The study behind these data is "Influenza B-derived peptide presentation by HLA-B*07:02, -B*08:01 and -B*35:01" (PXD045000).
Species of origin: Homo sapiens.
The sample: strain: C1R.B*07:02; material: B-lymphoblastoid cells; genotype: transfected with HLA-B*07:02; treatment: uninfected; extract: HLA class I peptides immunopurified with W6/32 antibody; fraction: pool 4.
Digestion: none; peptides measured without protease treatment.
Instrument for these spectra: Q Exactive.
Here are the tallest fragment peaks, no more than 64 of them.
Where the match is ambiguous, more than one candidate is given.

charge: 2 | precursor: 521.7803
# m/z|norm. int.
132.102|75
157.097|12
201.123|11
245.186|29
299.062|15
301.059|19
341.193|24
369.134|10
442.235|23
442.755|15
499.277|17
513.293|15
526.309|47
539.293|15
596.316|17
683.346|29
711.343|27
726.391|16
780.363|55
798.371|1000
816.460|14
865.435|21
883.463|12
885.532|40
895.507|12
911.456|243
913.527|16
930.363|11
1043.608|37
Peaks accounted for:
| m/z | ion |
|---|---|
| 132.102 | y1 +L |
| 245.186 | y2 +L |
| 341.193 | b3 +SPR |
| 539.293 | b5 +PT |
| 596.316 | b6 +G |
| 683.346 | b7 +S |
| 798.371 | b8 +D |
| 911.456 | b9 +L |
| 780.363 | b8-18 |
| 157.097 | a2 |
| 883.463 | a9 |
Interpretation: SPRPTGSDLL
Confidence: near certain
Could also be: none close
Chemical formula: C44H75N13O16
Explained intensity: 81%
Backbone bonds with an ion: 6 of 9
Protein's organism: Homo sapiens
Precursor neutral mass: 1041.546 Da